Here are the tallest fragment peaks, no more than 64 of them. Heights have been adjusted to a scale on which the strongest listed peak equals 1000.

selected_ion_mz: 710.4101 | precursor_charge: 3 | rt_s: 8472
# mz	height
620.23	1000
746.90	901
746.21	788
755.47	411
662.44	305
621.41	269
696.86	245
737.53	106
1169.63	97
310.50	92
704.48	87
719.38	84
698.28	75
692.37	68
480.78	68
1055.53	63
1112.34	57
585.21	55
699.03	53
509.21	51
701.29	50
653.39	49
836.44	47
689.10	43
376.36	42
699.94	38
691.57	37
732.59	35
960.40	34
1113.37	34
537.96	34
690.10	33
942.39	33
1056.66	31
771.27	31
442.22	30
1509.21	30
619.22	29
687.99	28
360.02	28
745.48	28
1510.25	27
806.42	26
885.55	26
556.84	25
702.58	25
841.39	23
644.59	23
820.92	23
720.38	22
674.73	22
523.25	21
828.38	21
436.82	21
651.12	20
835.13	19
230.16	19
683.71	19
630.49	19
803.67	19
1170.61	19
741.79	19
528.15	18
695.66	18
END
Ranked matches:
  [+229.1629]-VLGGGGTGGGLGGPGSVPFK[+229.1629]	99%
Calculated monoisotopic mass: 2128.2046 Da
Share of listed intensity explained: 65%
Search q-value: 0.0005
Taxon: Mus musculus
Neutral mass: 2128.208 Da
Order not shown by the fragments: V1-L2, G3-T7, G10-L11, P14-G15
Labelled peaks: 310.50 = y3(2+), 376.36 = y1, 442.22 = b2, 480.78 = y7(2+), 509.21 = y8(2+), 523.25 = y2, 537.96 = y9(2+), 556.84 = b12(2+), 620.23 = y3, 621.41 = y3+i, 662.44 = b15(2+), 696.86 = b16-H2O(2+), 701.29 = y4-H2O, 704.48 = prec-H2O(3+), 719.38 = y4, 720.38 = y4+i, 746.21 = b17-H2O(2+), 755.47 = b17(2+), 771.27 = b7, 806.42 = y5, 828.38 = b8, 885.55 = b9, 960.40 = y7, 1055.53 = b11, 1056.66 = b11+i, 1169.63 = b13, 1170.61 = b13+i

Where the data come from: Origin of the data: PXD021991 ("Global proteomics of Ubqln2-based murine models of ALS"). The study's record names Homo sapiens and Mus musculus. The sample: material: hippocampus; tmt channels: Ubqln2 knockout and wild type littermates mixed; method: TMT10-plex SPS-MS3, Orbitrap Fusion; fraction: 6. Digestion protease: trypsin. MS/MS fragmentation: CID. Fragment tolerance: 0.5 m/z.